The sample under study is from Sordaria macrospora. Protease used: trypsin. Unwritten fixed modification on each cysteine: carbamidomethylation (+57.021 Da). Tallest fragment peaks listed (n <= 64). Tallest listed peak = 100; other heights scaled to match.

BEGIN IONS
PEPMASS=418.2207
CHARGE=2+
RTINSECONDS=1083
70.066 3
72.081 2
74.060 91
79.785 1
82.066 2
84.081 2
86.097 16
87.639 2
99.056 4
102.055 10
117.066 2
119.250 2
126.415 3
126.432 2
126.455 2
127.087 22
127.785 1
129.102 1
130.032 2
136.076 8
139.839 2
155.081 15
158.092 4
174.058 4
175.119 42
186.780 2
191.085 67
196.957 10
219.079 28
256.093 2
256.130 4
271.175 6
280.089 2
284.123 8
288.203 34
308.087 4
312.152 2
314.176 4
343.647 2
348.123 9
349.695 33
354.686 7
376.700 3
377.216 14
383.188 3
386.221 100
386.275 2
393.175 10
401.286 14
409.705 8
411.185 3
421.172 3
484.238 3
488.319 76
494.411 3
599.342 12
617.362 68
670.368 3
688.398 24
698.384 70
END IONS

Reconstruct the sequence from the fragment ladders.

A neutral mass of 834.427 Da follows from the precursor at m/z 418.2207 with charge 2+.

Beginning at water plus a proton (19.018), read the y ions from the C-terminus:
y1 175.119: +156.101 = R
y2 288.203: +113.084 = L/I
y3 401.286: +113.083 = L/I
y4 488.319: +87.033 = S
y5 617.362: +129.043 = E
y6 688.398: +71.036 = A
Intact peptide (MH+) less the final y ion: 147.04 = M(+15.99)

b ions in order from the N-terminus, measured from a proton (1.007):
b2 219.079: +218.072 = a gap that may be A + M(+15.99), or M + S (this step gives no order)
b3 348.123: +129.044 = E

Record: peptide M[Oxidation]AESLLR, matched; mass 834.427 Da, calculated. Telling L from I takes more than these masses.

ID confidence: 99%
Fragment matches:
| m/z | ion |
|---|---|
| 86.10 | immonium L/I |
| 102.06 | immonium E |
| 155.08 | b2-CH4SO |
| 158.09 | y1-NH3 |
| 175.12 | y1 |
| 191.09 | a2 |
| 219.08 | b2 |
| 271.18 | y2-NH3 |
| 284.12 | b3-CH4SO |
| 288.20 | y2 |
| 348.12 | b3 |
| 386.22 | prec-CH4SO++ |
| 401.29 | y3 |
| 409.71 | prec-NH3++ |
| 484.24 | b5-CH4SO |
| 488.32 | y4 |
| 617.36 | y5 |
| 688.40 | y6 |